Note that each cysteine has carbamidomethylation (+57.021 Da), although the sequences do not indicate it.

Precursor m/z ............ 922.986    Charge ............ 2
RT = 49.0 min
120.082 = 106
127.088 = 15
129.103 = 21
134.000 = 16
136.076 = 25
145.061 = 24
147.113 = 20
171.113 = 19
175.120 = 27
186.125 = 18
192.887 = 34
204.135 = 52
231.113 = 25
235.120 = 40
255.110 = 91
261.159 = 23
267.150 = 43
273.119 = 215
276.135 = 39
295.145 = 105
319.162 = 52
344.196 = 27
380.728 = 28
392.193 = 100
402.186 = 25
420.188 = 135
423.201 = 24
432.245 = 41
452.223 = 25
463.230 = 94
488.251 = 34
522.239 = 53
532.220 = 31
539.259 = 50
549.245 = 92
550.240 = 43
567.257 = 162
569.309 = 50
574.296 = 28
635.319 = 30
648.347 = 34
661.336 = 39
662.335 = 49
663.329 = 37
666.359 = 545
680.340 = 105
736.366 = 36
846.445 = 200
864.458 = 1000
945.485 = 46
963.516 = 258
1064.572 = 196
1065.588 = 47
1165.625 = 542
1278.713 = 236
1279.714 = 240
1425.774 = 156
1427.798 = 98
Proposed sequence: GSQFFITTVPTPHLDGK
Probability: 0.99
Modifications: none; Share of listed intensity explained: 83%; Bond coverage: 13 of 16; Protein: Peptidyl-prolyl cis-trans isomerase D (PPID, Q08752); Organism: Homo sapiens; Neutral mass: 1843.957 Da; Residues the ladder does not order: G1-S2, T8-V9, P10-T11
What each peak is: 120.082 immonium F | 129.103 y1-18 | 145.061 b2 | 147.113 y1 | 186.125 y2-18 | 204.135 y2 | 235.120 int PH | 255.110 b3-18 | 261.159 int FI | 267.150 int FF-28 | 273.119 b3 | 276.135 int QF | 295.145 int FF | 319.162 y3 | 392.193 a4 | 420.188 b4 | 423.201 int QFF | 432.245 y4 | 463.230 int PHLD | 539.259 a5 | 549.245 b5-18 | 567.257 b5 | 569.309 y5 | 648.347 y6-18 | 661.336 int PTPHLD | 662.335 b6-18 | 666.359 y6 | 680.340 b6 | 846.445 y8-18 | 864.458 y8 | 1064.572 y10 | 1165.625 y11 | 1278.713 y12 | 1279.714 y12+i | 1425.774 y13

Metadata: The sample derives from Homo sapiens. Peptide fragmentation: HCD.